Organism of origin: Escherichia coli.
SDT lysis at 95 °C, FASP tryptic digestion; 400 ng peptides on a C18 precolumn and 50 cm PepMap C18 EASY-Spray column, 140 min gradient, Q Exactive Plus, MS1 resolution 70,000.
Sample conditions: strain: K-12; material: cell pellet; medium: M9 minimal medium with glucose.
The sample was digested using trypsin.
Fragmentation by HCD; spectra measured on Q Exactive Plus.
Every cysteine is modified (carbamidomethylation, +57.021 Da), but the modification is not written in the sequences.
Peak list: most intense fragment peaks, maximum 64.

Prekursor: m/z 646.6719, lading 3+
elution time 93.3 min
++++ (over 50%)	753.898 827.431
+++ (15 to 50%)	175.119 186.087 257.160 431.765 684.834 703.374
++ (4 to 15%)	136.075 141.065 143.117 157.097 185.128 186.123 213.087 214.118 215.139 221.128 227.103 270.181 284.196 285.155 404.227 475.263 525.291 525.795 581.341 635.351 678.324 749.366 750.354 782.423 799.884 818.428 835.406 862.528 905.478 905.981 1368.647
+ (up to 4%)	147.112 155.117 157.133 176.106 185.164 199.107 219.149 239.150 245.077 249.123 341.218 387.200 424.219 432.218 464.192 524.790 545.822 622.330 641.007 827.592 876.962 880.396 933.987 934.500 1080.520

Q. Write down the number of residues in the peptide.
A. A total of 18 residues.

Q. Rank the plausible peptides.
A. AGGVFTDEAIDAYIALRR, confident

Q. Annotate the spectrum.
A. 175.119 y1, 862.528 y7, 431.765 y7(2+), 545.822 y9(2+), 581.341 y10(2+), 703.374 y12(2+), 753.898 y13(2+), 827.431 y14(2+), 876.962 y15(2+), 905.478 y16(2+), 933.987 y17(2+), 186.087 b3, 285.155 b4, 818.428 y14-H2O(2+), 257.160 a4, 157.097 internal-GV, 157.133 internal-AI-CO, 185.128 internal-AI, 214.118 internal-GGV, 221.128 internal-FT-CO, 245.077 internal-DE, 249.123 internal-FT, 136.075 imm(Y), 905.981 y16(2+) iso1

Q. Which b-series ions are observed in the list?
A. b3 and b4.

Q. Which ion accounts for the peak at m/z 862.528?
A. The m/z 862.528 peak is y7, meaning the last 7 residues (AYIALRR), charge 1+.